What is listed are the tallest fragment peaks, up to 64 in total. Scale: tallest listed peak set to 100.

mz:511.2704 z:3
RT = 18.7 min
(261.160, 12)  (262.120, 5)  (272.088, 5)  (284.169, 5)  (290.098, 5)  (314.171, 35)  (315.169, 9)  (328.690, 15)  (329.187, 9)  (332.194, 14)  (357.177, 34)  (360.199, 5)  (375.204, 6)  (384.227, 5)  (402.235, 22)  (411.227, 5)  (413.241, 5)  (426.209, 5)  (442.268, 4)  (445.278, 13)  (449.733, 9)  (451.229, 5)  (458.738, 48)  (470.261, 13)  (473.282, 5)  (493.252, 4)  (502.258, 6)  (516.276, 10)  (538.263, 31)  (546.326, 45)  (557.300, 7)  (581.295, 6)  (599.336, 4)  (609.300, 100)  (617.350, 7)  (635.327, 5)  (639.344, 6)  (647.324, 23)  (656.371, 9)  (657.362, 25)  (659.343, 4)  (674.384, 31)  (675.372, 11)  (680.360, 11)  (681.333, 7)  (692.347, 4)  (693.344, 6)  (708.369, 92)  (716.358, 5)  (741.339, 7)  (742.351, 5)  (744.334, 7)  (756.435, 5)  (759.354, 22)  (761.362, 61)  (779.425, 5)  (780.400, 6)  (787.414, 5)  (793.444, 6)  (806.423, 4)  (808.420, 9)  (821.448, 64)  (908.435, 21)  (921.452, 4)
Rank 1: IDQLSSDVQTLNAK (confident, 99%)
Modifications: none
Molecular formula: C64H110N18O25
Theoretical neutral mass: 1530.7890 Da
Backbone bonds with an ion: 8 of 13
Order not fixed by the main ion series: I1-Q3, S6-D7, N12-K14
Fragment ions:
  546.326 y5
  357.177 b3
  674.384 y6
  657.362 y6-NH3
  759.354 b7
  328.690 y6-H2O++
  332.194 y3
  470.261 b4
  445.278 y4
  329.187 a3
  315.169 y3-NH3
  656.371 y6-H2O
  741.339 b7-H2O
  557.300 b5
  290.098 internal-SSD
  272.088 internal-SSD-H2O
  442.268 a4

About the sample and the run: Enzyme used for proteolysis: trypsin. Fragment spectra were generated by HCD and measured on Orbitrap Exploris 480.